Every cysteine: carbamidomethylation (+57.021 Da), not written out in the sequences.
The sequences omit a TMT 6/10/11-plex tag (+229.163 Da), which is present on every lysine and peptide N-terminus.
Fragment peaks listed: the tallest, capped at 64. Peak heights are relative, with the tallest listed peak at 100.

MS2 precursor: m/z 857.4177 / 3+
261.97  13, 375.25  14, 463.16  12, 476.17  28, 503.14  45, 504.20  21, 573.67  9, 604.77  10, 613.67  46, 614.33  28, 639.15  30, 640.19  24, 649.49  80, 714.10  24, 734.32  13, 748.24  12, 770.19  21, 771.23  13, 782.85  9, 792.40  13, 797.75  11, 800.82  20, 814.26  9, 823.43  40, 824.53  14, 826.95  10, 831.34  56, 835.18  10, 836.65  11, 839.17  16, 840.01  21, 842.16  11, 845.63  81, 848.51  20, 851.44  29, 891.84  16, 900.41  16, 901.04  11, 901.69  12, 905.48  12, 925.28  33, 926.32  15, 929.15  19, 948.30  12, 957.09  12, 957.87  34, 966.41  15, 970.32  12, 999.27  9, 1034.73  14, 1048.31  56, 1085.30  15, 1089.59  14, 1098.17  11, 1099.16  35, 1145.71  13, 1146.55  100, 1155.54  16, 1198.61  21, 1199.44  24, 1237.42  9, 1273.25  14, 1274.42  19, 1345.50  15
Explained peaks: [(649.49, "b13++"), (1048.31, "b20++"), (613.67, "b12++"), (503.14, "b3"), (823.43, "y15++"), (925.28, "b9"), (639.15, "y5"), (476.17, "y4"), (714.10, "b6"), (1198.61, "b23++"), (770.19, "y6"), (800.82, "b16++"), (891.84, "b18-H2O++"), (966.41, "b19++"), (1085.30, "y9"), (926.32, "b9 iso1"), (261.97, "y2"), (734.32, "b15-H2O++"), (771.23, "y6 iso1"), (970.32, "y8"), (901.04, "b18++"), (604.77, "b12-H2O++")]
Candidate: DASPGGPGGPGFASTDISMYTLSR
Confidence: 99%
Modifications: only the fixed ones | Formula: C108[13C]4H173N28[15N]O38S | Intensity explained: 40% | Protein's organism: Mus musculus | Observed mass: 2569.231 Da | Residues the ladder does not order: D1-S3, P4-G6, P7-G9, P10-F12, S14-T15, I17-S18, T21-L22

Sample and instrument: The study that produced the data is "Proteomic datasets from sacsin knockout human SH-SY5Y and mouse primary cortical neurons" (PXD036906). The origin of the sample is Mus musculus. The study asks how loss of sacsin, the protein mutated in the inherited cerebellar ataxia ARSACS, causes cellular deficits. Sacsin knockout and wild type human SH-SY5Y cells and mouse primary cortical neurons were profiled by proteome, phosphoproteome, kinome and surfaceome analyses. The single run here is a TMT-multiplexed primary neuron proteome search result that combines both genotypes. Proteolytic enzyme: trypsin. Dissociation method: CID. Fragment tolerance: 0.5 m/z.